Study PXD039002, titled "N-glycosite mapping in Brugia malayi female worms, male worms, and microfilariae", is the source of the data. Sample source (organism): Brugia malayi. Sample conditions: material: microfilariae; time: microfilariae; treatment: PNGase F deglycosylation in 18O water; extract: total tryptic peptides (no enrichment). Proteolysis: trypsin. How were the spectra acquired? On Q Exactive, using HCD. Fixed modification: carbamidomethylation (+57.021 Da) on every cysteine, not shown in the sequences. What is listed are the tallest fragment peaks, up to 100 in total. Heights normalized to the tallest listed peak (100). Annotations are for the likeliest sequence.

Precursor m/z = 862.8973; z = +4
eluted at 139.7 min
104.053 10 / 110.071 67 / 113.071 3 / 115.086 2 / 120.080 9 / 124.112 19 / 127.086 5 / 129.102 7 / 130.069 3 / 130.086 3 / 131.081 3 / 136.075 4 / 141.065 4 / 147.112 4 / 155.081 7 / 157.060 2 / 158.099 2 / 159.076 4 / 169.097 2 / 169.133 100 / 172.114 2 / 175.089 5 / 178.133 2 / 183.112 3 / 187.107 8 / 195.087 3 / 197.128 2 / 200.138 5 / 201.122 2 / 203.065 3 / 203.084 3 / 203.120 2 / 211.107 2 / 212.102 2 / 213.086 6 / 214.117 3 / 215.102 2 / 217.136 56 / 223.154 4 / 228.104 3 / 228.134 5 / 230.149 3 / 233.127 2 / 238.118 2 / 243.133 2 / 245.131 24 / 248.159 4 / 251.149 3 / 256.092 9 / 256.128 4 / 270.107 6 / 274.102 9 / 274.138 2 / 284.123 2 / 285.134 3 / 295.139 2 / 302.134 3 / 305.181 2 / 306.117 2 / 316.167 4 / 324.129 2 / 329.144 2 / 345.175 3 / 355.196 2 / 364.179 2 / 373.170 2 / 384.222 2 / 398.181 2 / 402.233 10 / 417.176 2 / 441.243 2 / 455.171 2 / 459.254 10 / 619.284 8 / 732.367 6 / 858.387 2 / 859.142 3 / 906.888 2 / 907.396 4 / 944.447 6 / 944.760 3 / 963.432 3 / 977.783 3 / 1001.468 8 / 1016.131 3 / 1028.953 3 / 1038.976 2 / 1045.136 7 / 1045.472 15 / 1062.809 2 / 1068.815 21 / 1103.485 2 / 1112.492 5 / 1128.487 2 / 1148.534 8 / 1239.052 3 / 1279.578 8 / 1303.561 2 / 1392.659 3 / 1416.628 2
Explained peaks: y1 at 147.112; y2 at 248.159; y3 at 305.181; y4 at 402.233; y5 at 459.254; y6 at 619.284; y7 at 732.367; y9 at 944.447; y10 at 1001.468; y11 at 1148.534; y12 at 1279.578; y13 at 1392.659; y19++ at 1038.976; y25++ at 1416.628; y25+++ at 944.760; y26+++ at 977.783; y27+++ at 1016.131; y28+++ at 1045.136; y29+++ at 1068.815; y30+++ at 1112.492; b2 at 245.131; b3 at 316.167; b18++ at 1028.953; y1-H2O at 129.102; y1-NH3 at 130.086; y2-H2O at 230.149; y4-H2O at 384.222; y5-H2O at 441.243; a2 at 217.136; prec-H2O++++ at 858.387; int(GP-CO) at 127.086; int(AS-CO) at 131.081; int(AS-H2O) at 141.065; int(GP) at 155.081; int(AS) at 159.076; int(MA-CO) at 175.089; int(DV-CO) at 187.107; int(HG) at 195.087; int(NL-CO) at 200.138; int(SD) at 203.065; int(MA) at 203.084; int(GPG) at 212.102; int(PD) at 213.086; int(VN) at 214.117; int(DV) at 215.102; int(HI-CO) at 223.154; int(NL) at 228.134; int(PGT-H2O) at 238.118; int(LE) at 243.133; int(HI) at 251.149; int(ASD-H2O) at 256.092; int(PGT) at 256.128; int(GPD) at 270.107; int(ASD) at 274.102; int(SDV-H2O) at 284.123; int(FH) at 285.134; int(SDV) at 302.134; int(HGE-H2O) at 306.117; int(HGE) at 324.129; int(DVN) at 329.144; int(ASDV) at 373.170; int(PYH) at 398.181; int(FGPD) at 417.176; imm(M) at 104.053; imm(H) at 110.071; imm(F) at 120.080; imm(Y) at 136.075; y28+++ isotope at 1045.472
Possible identities:
  LMASDVNLEDFHGETPYHIMFGPDICGPGTK: 99%
Modified residues: only the fixed ones; Calculated monoisotopic mass: 3447.5574 Da; Error: +0.8 ppm; Matched intensity: 71%; Cleavages seen: 19 of 30; Source protein: Calreticulin (bma-crt-1, A0A0J9XSV8); Protein's organism: Brugia malayi; Neutral mass: 3447.560 Da; Residues whose order the peaks leave open: N7-H12, G13-H18, P23-D24